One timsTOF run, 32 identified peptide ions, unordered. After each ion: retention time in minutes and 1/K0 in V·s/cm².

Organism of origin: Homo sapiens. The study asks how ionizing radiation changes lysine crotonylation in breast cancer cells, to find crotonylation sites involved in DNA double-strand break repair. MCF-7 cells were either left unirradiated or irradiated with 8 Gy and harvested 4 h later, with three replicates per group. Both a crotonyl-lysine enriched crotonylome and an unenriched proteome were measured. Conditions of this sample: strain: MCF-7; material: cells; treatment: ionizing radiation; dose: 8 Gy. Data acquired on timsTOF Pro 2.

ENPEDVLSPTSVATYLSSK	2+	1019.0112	68.8	1.191
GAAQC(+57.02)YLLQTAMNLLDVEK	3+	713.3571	85.6	0.955
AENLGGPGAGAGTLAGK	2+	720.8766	16.8	0.996
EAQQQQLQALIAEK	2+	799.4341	36.6	1.061
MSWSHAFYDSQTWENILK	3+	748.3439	71.0	0.906
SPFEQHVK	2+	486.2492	5.0	0.840
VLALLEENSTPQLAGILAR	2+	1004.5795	77.1	1.211
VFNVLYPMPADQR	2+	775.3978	52.9	1.055
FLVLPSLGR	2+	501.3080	56.9	0.844
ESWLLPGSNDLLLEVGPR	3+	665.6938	80.7	0.936
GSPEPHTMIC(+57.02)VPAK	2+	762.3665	18.5	1.017
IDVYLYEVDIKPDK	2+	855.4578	50.8	1.171
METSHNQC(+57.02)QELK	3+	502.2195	0.5	0.776
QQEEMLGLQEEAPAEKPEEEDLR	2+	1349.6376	37.3	1.319
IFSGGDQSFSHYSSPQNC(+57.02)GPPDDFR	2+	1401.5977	37.8	1.324
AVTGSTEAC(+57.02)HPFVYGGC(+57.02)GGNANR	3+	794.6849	17.4	0.946
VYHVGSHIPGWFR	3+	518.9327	31.0	0.836
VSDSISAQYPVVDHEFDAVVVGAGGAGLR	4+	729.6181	67.5	1.000
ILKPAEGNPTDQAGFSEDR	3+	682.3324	20.3	0.878
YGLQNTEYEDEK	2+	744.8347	15.2	1.011
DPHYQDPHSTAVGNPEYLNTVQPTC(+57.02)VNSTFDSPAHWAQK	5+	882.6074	49.1	1.135
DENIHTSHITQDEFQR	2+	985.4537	13.9	1.137
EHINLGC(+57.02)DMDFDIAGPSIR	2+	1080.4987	58.9	1.215
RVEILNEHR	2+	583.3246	5.7	0.903
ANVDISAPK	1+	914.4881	10.5	1.120
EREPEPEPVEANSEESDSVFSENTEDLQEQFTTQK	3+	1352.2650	52.7	1.156
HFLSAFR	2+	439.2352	18.8	0.826
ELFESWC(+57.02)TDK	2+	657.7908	38.5	0.950
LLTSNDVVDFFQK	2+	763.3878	65.8	1.041
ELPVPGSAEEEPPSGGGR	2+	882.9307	26.2	1.089
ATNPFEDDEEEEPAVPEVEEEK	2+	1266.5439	46.1	1.312
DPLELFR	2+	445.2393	50.1	0.824